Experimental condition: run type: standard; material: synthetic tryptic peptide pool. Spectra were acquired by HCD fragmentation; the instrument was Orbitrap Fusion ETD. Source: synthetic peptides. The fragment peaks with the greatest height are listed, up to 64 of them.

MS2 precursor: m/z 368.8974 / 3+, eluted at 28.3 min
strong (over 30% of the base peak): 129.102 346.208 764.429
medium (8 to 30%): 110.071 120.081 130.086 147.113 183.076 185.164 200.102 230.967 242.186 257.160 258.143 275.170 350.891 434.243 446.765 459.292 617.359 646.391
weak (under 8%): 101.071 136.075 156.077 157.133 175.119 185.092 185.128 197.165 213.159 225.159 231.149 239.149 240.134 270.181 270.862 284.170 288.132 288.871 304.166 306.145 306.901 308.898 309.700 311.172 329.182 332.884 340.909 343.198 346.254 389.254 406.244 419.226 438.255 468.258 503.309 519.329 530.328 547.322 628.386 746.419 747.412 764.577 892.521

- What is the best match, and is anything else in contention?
  1. VLKFSAIAQK - firm, 99%

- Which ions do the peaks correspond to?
  101.071 immonium Q, 120.081 immonium F, 129.102 y1-H2O, 130.086 y1-NH3, 147.113 y1, 157.133 AI-CO internal, 185.128 AI internal, 185.164 a2, 200.102 AQ internal, 213.159 b2, 242.186 LK internal, 257.160 y2-H2O, 258.143 y2-NH3, 275.170 y2, 288.132 FSA-H2O internal, 306.145 FSA internal, 329.182 y3-NH3, 343.198 SAIA internal, 346.208 y3, 389.254 LKF internal, 419.226 FSAI internal, 434.243 KFSA internal, 438.255 y8-NH3^2, 446.765 y8^2, 459.292 y4, 503.309 y9^2, 530.328 y5, 617.359 y6, 628.386 b6-H2O, 646.391 b6, 746.419 y7-H2O, 747.412 y7-H2O+i, 764.429 y7, 892.521 y8

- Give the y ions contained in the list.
  y1, y2, y3, y4, y5, y6, y7, y8 and y9.

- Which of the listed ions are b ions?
  b2 and b6.

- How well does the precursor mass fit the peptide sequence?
  Theoretical m/z 368.8974; mass error +0.1 ppm.

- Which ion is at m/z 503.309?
  What appears at m/z 503.309 is y9^2, namely the last 9 residues (LKFSAIAQK), charge 2+.